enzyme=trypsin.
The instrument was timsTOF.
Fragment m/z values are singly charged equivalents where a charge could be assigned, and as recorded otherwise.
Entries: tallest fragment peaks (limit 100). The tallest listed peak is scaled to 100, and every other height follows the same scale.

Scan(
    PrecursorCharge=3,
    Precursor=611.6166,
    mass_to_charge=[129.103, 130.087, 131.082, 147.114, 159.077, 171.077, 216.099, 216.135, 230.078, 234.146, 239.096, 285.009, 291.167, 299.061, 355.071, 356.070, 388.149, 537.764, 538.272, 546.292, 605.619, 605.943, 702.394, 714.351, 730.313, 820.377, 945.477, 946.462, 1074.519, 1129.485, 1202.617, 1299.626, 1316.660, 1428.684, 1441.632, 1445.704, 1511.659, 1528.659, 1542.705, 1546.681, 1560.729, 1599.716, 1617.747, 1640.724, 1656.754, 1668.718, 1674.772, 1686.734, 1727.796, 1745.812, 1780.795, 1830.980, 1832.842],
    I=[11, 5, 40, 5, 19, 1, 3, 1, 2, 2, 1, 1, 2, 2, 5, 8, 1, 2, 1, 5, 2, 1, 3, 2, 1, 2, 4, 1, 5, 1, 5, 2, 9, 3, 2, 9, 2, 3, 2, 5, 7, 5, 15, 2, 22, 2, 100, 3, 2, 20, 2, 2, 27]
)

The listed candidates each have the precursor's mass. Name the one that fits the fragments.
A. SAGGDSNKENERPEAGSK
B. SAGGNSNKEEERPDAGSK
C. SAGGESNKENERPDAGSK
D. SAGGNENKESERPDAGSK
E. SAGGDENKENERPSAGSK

SAGGDENKENERPSAGSK (E). The matched b and y ions number 14 for A, 12 for B, 12 for C, 13 for D and 20 for E.

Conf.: 99%
Peak labels: {"y(1) +K": 147.114, "y(2) +S": 234.146, "y(3) +G": 291.167, "y(6) +PSA": 546.292, "y(7) +R": 702.394, "y(9) +NE": 945.477, "y(10) +E": 1074.519, "y(10)(2+)": 537.764, "y(11) +K": 1202.617, "y(12) +N": 1316.660, "y(13) +E": 1445.704, "y(14) +D": 1560.729, "y(15) +G": 1617.747, "y(16) +G": 1674.772, "y(17) +A": 1745.812, "b(2) +SA": 159.077, "b(3) +G": 216.099, "b(5) +GD": 388.149, "b(16)": 1599.716, "b(17) +S": 1686.734, "y(1)-H2O": 129.103, "y(1)-NH3": 130.087, "y(2)-H2O": 216.135, "y(12)-NH3": 1299.626, "y(13)-NH3": 1428.684, "y(13)-H2O(2+)": 714.351, "y(16)-H2O": 1656.754, "y(17)-H2O": 1727.796, "b(17)-H2O": 1668.718, "a(2)": 131.082, "parent-H2O(3+)": 605.619, "parent-NH3(3+)": 605.943, "parent": 1832.842, "internal GGD": 230.078}